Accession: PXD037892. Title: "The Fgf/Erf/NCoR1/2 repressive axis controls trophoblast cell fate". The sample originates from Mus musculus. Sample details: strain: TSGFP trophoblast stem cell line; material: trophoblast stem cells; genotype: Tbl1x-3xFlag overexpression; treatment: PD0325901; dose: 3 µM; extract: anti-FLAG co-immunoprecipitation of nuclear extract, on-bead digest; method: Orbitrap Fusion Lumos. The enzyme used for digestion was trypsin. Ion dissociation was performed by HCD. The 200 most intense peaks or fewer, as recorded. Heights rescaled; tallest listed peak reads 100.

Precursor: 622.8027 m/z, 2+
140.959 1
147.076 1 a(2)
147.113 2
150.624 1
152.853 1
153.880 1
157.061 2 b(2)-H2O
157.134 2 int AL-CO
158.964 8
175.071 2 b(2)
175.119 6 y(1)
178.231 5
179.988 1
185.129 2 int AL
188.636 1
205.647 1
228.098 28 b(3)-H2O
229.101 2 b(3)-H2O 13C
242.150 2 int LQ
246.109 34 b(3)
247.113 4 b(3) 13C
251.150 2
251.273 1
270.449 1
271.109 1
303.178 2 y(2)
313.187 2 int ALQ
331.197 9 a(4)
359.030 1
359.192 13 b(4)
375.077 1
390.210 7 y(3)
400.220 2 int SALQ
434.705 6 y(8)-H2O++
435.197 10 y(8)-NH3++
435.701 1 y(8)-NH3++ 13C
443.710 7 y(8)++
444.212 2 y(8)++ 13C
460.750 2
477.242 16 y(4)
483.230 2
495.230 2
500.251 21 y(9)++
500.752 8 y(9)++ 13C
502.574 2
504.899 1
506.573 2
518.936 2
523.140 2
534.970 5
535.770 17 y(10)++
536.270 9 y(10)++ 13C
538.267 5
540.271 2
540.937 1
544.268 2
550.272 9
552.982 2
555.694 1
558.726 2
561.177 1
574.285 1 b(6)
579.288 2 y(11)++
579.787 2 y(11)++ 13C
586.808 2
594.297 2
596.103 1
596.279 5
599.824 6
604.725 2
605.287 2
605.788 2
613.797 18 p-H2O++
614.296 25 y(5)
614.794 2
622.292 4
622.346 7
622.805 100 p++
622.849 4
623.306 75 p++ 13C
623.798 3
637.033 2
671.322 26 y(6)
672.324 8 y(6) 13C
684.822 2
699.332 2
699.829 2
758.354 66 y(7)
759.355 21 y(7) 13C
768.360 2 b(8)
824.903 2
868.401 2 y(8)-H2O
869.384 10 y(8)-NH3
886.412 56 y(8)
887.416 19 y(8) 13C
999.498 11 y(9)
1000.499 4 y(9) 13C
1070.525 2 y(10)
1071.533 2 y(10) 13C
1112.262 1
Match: SSALQSGHSSQR - secure
Modifications: none
Calculated monoisotopic mass: 1243.5905 Da
Organism: Mus musculus
Neutral mass: 1243.591 Da
Stretches of unproven order: none